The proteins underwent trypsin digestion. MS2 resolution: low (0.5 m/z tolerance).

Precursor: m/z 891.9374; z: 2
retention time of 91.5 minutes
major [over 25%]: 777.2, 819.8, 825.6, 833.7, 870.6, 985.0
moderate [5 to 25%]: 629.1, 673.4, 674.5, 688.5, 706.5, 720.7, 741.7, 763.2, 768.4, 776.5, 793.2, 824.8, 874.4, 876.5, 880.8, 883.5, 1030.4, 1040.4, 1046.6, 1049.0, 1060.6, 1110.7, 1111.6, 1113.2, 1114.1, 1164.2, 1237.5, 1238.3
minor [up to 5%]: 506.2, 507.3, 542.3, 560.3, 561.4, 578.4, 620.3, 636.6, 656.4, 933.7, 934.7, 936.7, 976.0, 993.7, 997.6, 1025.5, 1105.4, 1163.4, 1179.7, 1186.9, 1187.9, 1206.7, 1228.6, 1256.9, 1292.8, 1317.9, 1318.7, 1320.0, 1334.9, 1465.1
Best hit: C(cam)RDQLPYIC(cam)QFAIV
Confidence: secure, 99%
Next best: none in contention
Mods: carbamidomethylation on C1 and carbamidomethylation on C9 | Molecular formula: C79H123N21O22S2 | Monoisotopic mass: 1781.8593 Da | Share of listed intensity explained: 25% | Cleavages seen: 6 of 13
Fragment annotation: b_4-H2O at 542.3, b_5-NH3 at 656.4, b_5 at 673.4, b_5 M+1 at 674.5, b_11++ at 741.7, b_12++ at 777.2, b_13++ at 833.7, b_7 at 933.7, b_8 at 1046.6, y_9 at 1110.7, y_9 M+1 at 1111.6